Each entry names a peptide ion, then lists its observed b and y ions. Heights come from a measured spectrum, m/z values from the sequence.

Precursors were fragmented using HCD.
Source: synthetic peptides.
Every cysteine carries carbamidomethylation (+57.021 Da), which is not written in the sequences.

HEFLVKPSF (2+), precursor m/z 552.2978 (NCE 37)
166.09, 70 y(1)+; 253.12, 300 y(2)+; 267.11, 999 b(2)+; 350.17, 649 y(3)+; 414.18, 410 b(3)+; 426.24, 90 b(7)++; 469.76, 20 b(8)++; 478.27, 180 y(4)+; 527.26, 330 b(4)+; 577.33, 20 y(5)+
626.33, 160 b(5)+; 690.42, 10 y(6)+; 754.42, 20 b(6)+; 837.49, 30 y(7)+; 966.53, 10 y(8)+

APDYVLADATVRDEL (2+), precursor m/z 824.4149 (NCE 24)
169.10, 80 b(2)+; 284.12, 210 b(3)+; 447.19, 320 b(4)+; 532.27, 210 y(4)+; 546.26, 619 b(5)+; 631.34, 240 y(5)+; 636.83, 70 b(12)++; 659.34, 430 b(6)+; 682.86, 10 y(12)++; 694.35, 70 b(13)++
730.38, 230 b(7)+; 732.39, 180 y(6)+; 758.87, 440 b(14)++; 788.90, 240 y(14)++; 803.43, 300 y(7)+; 845.40, 150 b(8)+; 916.44, 60 b(9)+; 918.45, 500 y(8)+; 989.49, 809 y(9)+; 1017.49, 30 b(10)+
1102.57, 999 y(10)+; 1116.56, 20 b(11)+; 1201.64, 300 y(11)+; 1272.66, 30 b(12)+; 1364.71, 90 y(12)+; 1387.69, 20 b(13)+; 1479.73, 100 y(13)+

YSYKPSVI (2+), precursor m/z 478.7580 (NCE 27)
132.10, 999 y(1)+; 231.17, 120 y(2)+; 251.10, 500 b(2)+; 363.68, 10 b(6)++; 413.21, 30 b(7)++; 414.17, 20 b(3)+; 415.26, 879 y(4)+; 542.26, 80 b(4)+; 543.35, 240 y(5)+; 639.31, 30 b(5)+
706.41, 739 y(6)+; 726.35, 320 b(6)+; 793.45, 869 y(7)+; 825.41, 769 b(7)+

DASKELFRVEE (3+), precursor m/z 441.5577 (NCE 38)
148.06, 999 y(1)+; 187.07, 500 b(2)+; 266.12, 30 b(5)++; 274.10, 60 b(3)+; 277.10, 40 y(2)+; 376.17, 40 y(3)+; 402.20, 100 b(4)+; 474.25, 230 b(8)++; 525.28, 60 y(8)++; 531.24, 280 b(5)+
532.27, 689 y(4)+; 644.33, 80 b(6)+; 679.34, 929 y(5)+; 792.43, 799 y(6)+; 921.47, 949 y(7)+; 1049.56, 40 y(8)+

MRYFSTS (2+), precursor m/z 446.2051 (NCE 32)
104.05, 120 immonium M; 106.05, 999 y(1)+; 207.10, 270 y(2)+; 288.15, 210 b(2)+; 451.21, 300 b(3)+; 598.28, 490 b(4)+; 685.31, 420 b(5)+; 786.36, 110 b(6)+